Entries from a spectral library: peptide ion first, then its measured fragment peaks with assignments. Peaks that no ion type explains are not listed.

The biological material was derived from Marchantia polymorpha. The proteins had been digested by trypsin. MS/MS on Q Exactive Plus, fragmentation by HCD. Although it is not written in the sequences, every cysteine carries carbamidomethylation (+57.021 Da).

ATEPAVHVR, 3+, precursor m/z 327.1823
678.403; 56.6 y6
581.351; 61.8 y5
510.314; 47.9 y4
411.246; 76.5 y3
395.221; 44.5 y7-H2O++
394.219; 9.2 y3-NH3
339.705; 100.0 y6++
291.178; 14.7 y5++
274.187; 25.7 y2
268.165; 5.3 int. PAV
255.660; 9.5 y4++
237.134; 7.3 int. VH
231.097; 15.1 int. TE
213.086; 14.9 int. TE-H2O
209.140; 5.0 int. VH-CO
206.126; 22.2 y3++
203.102; 39.4 int. TE-CO
175.119; 90.9 y1
173.092; 20.3 b2
169.097; 33.2 int. PA
158.092; 9.3 y1-NH3
155.081; 18.7 b2-H2O
145.097; 39.5 a2
141.102; 25.7 int. PA-CO
112.087; 9.7 imm. R-NH3
110.071; 35.1 imm. H
102.055; 18.0 imm. E
Chance of being right: 0.99

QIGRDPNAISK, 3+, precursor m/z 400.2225
835.410; 14.2 b8-NH3
834.419; 15.3 b8-H2O
764.368; 19.3 b7-NH3
629.359; 17.1 y6
553.272; 63.8 b5-NH3
552.289; 9.6 b5-H2O
535.802; 10.5 y10++
532.308; 7.7 y5
526.778; 5.8 b10++
517.772; 11.8 b10-H2O++
515.283; 6.3 y5-NH3
479.258; 50.2 y9++
474.255; 14.0 b9-H2O++
470.746; 17.8 y9-NH3++
470.253; 5.2 y9-H2O++
438.246; 17.1 b4-NH3
418.266; 18.9 y4
417.713; 56.4 b8-H2O++
394.218; 100.0 p-H2O+++
382.194; 37.4 b7-H2O++
347.229; 15.9 y3
329.157; 17.5 int. GRD
315.187; 7.2 y6++
283.140; 11.7 int. PNA
277.143; 12.0 b5-NH3++
276.648; 52.2 b5-H2O++
234.144; 88.6 y2
225.123; 14.4 b2-NH3
219.626; 5.5 b4-NH3++
216.134; 24.5 y2-H2O
214.154; 21.7 a2
212.102; 11.1 int. PN
201.123; 6.2 y4-NH3++
147.113; 49.0 y1
130.086; 41.4 y1-NH3
129.102; 72.3 y1-H2O
112.087; 5.6 imm. R-NH3
101.071; 11.2 a1
Chance of being right: 0.99

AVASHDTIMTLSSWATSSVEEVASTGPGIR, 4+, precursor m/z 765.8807
1388.701; 5.6 y14
1301.666; 6.6 y13
1296.619; 16.0 b13-H2O
1227.600; 7.8 b12
1214.639; 6.6 y12
1140.567; 13.6 b11
1122.552; 10.6 b11-H2O
1115.567; 26.1 y11
1027.482; 22.7 b10
1009.473; 27.1 b10-H2O
986.521; 19.6 y10
926.436; 26.2 b9
857.486; 21.2 y9
795.396; 32.0 b8
758.413; 100.0 y8
741.853; 10.1 b14-H2O++
740.403; 6.6 y8-H2O
687.376; 95.2 y7
682.312; 10.7 b7
614.306; 9.0 b12++
605.298; 11.4 b12-H2O++
600.345; 39.5 y6
570.788; 6.8 b11++
561.783; 16.5 b11-H2O++
514.248; 15.6 b10++
505.239; 26.0 b10-H2O++
499.297; 84.2 y5
442.276; 37.2 y4
358.158; 7.2 int. VEE
274.115; 5.6 int. SW
259.091; 12.6 int. EE
229.117; 6.3 int. VE
201.123; 14.3 int. LS
175.118; 14.6 y1
173.128; 13.2 int. LS-CO
171.112; 11.2 b2
159.091; 68.2 imm. W
143.117; 10.5 a2
104.053; 17.8 imm. M
102.055; 16.4 imm. E
Chance of being right: 0.99